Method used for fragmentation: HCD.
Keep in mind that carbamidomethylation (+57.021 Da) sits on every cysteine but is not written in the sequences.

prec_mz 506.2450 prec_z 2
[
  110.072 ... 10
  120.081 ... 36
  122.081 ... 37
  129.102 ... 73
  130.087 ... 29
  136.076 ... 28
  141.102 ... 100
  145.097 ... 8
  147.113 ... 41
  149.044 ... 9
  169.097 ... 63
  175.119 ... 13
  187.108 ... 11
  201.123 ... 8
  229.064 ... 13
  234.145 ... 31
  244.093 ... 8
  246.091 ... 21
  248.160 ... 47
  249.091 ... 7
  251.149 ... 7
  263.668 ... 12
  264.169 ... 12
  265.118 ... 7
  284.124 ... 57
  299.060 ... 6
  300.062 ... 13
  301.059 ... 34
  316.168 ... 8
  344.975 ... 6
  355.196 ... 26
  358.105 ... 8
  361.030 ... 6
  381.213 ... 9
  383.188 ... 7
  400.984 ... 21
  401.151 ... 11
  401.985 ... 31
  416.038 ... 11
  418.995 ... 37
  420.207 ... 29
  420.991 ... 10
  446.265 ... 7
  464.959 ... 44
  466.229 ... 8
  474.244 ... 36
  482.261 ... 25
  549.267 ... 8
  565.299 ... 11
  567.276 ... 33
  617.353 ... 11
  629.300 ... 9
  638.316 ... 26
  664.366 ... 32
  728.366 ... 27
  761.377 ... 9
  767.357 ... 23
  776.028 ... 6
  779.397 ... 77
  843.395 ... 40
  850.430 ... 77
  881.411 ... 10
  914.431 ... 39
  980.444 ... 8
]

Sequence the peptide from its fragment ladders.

The precursor has m/z 506.2450 and charge 2+, which gives a neutral mass of 1010.475 Da.

y ions read from the C-terminal end; the starting point is water plus a proton (19.018):
y1 147.113: +128.095 = K
y2 234.145: +87.032 = S
y3 381.213: +147.068 = F
y4 482.261: +101.048 = T
y5 629.300: +147.039 = M(+15.99)
y6 728.366: +99.066 = V
y7 843.395: +115.029 = D
y8 914.431: +71.036 = A
Going from the last y ion to the whole peptide (MH+): 97.05 = P

b ions read from the N-terminal end; the starting point is a proton (1.007):
b2 169.097: +168.090 = a gap consistent with A + P
b3 284.124: +115.027 = D

This spectrum was matched to PADVM[Oxidation]TFSK, which has a computed mass of 1010.474 Da.

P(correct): 99%
Fragment annotation: imm F 120.081, y1-H2O 129.102, y1-NH3 130.087, a2 141.102, y1 147.113, b2 169.097, y2 234.145, b3 284.124, y3 381.213, b5-CH4SO 466.229, precursor-CH4SO++ 474.244, y4 482.261, y5-CH4SO 565.299, b6-CH4SO 567.276, y5 629.300, y6-CH4SO 664.366, y6 728.366, y7-CH4SO 779.397, y7 843.395, y8-CH4SO 850.430, y8 914.431